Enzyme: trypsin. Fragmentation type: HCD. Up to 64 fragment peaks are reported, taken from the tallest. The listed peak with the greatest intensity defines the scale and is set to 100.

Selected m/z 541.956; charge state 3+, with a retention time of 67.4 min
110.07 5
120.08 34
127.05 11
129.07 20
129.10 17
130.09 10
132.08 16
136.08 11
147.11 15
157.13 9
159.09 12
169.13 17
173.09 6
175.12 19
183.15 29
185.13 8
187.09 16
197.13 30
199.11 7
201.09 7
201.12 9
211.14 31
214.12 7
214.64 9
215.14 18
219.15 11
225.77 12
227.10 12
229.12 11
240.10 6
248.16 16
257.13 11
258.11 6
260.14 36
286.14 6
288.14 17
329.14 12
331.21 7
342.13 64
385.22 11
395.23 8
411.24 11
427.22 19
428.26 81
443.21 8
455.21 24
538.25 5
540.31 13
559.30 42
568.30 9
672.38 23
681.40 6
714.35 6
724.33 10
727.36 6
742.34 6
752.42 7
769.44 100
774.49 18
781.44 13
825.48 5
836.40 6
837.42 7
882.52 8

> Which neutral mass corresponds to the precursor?
1622.846 Da, found by subtracting 1.00728 from the m/z and multiplying the difference by 3.

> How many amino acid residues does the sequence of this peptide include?
14 residues in total.

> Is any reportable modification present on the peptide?
No, nothing to report.

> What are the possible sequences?
TWPEDILPLMPVGR, 0.99

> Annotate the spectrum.
ion	m/z
immonium W	159.09
y1	175.12
y4^2	214.64
a2	260.14
b2	288.14
y3	331.21
int. PED	342.13
y7^2	385.22
y4-NH3	411.24
y4	428.26
int. PEDI	455.21
y5	559.30
int. PEDIL	568.30
y6	672.38
a6	714.35
b6-H2O	724.33
b6	742.34
y7-NH3	752.42
y7	769.44
b7-H2O	837.42
y8	882.52

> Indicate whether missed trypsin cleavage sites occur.
Zero.